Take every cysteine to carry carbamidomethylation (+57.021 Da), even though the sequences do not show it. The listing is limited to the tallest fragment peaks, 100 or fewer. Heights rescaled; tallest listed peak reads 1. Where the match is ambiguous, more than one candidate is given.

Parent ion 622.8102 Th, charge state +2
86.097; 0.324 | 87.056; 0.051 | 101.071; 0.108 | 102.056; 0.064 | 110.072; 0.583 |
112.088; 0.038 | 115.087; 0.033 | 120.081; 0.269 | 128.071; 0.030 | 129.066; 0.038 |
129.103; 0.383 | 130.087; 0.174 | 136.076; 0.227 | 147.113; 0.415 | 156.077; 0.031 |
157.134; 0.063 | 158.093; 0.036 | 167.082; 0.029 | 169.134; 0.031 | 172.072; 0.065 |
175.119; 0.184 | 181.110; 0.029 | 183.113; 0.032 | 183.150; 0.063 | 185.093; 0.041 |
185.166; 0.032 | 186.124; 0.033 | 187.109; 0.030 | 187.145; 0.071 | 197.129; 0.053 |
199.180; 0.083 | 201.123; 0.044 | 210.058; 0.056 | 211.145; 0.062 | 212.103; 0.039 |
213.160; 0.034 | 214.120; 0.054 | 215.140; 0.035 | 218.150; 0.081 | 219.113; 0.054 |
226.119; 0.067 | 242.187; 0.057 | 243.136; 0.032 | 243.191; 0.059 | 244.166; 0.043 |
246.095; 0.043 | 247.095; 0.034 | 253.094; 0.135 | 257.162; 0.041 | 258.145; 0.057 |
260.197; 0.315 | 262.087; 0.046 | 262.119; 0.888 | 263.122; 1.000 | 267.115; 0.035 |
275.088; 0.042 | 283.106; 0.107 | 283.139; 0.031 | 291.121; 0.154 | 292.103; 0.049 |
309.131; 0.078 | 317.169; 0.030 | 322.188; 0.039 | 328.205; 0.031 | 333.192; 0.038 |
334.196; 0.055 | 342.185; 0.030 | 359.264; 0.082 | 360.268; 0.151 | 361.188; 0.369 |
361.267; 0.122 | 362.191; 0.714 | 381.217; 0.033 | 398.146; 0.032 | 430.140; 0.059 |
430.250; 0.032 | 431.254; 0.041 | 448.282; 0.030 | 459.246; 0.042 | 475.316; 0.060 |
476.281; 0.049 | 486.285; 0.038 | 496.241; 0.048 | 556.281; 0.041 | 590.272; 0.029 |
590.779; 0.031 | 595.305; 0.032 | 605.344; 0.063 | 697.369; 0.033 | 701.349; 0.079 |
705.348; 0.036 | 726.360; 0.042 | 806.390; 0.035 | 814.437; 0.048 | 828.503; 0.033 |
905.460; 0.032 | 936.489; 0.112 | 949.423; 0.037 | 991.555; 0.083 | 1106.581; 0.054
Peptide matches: {"GNHPIMVDYAK": 0.99}
Mods: none
Calculated mass: 1243.6019 Da
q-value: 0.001
Protein match: RRM domain-containing protein (grld-1, H2KYB8)
Protein's organism: Caenorhabditis elegans
Neutral mass: 1243.606 Da
Order not fixed by the main ion series: G1-N2, P4-M6
Explained peaks: 86.097 is immonium L/I | 87.056 is immonium N | 110.072 is immonium H | 129.103 is y1-H2O | 130.087 is y1-NH3 | 136.076 is immonium Y | 147.113 is y1 | 172.072 is b2 | 201.123 is y2-NH3 | 218.150 is y2 | 291.121 is b3-H2O | 292.103 is b3-NH3 | 309.131 is b3 | 342.185 is int PIM | 381.217 is y3 | 496.241 is y4 | 556.281 is int PIMVD | 595.305 is y5 | 936.489 is y8

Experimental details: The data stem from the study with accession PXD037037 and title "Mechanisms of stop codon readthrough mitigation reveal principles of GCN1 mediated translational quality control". Species listed for the study: Caenorhabditis elegans and Homo sapiens. Proteolytic enzyme: trypsin. For these measurements the instrument was Q Exactive HF and fragmentation was done by HCD.